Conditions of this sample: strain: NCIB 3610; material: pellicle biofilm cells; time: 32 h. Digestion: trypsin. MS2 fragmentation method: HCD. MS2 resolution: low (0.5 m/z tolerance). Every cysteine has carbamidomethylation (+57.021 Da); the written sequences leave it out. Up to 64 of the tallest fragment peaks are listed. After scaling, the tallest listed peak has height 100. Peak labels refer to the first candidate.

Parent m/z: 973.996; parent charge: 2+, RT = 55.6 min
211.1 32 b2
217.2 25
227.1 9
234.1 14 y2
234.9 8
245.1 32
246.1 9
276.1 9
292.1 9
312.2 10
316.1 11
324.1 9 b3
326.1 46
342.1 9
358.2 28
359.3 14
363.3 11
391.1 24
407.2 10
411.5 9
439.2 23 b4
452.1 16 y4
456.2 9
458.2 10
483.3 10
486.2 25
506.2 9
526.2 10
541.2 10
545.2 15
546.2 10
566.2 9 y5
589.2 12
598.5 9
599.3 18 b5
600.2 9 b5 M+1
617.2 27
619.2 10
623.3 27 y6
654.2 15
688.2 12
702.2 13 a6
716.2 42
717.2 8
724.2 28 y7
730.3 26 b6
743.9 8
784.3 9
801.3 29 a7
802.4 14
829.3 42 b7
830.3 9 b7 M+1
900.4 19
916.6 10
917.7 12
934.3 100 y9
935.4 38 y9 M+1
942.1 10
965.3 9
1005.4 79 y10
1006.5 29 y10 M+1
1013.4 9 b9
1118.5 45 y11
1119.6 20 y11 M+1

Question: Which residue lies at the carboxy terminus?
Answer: Lysine [K].

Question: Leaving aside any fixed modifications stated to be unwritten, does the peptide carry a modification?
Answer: No modifications to list.

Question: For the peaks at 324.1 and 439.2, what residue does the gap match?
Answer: The peaks are 115.1 apart, matching aspartate (D) with residue mass 115.0.

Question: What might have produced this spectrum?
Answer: {"LPLDCMVIAPLTGNSMSK": 0.99}

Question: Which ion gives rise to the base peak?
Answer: The m/z 934.3 peak is y9, meaning the last 9 residues (PLTGNSMSK), charge 1+.

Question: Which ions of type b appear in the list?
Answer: b2, b3, b4, b5, b6, b7 and b9.

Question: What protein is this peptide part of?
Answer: Dipicolinate synthase subunit B (dpaB, Q04810), residues 84 to 101.